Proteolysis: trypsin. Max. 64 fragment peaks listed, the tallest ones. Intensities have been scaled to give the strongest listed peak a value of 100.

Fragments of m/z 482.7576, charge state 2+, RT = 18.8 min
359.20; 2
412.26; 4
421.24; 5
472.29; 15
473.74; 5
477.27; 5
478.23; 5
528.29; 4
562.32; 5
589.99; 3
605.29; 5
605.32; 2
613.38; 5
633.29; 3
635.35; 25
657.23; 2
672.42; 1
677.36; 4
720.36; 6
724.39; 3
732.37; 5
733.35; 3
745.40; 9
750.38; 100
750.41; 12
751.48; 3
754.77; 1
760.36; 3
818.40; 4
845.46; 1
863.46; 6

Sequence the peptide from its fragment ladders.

Neutral mass 963.501 Da (precursor m/z 482.7576, 2+).

y ions: C-terminus first, starting mass water plus a proton (19.018):
y ion 359.20: +340.18 = a gap that this step does not resolve
y ion 472.29: +113.09 = L/I
y ion 635.35: +163.06 = Y
y ion 750.38: +115.03 = D
y ion 863.46: +113.08 = L/I
Final y -> MH+: 101.05 = T

That gives TLDYL<gap 340.18>; these steps do not settle the rest. Any L could be I.

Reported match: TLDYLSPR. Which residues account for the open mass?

The gap of 340.18 is SPR, calculated 340.186.
Calculated mass 963.503 Da; observed 963.501 Da.

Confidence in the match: confident
Fragment matches: {"y3": 359.20, "y4": 472.29, "precursor-H2O^2+": 473.74, "y5": 635.35, "y6-H2O": 732.37, "y6-NH3": 733.35, "y6": 750.38, "y7-H2O": 845.46, "y7": 863.46}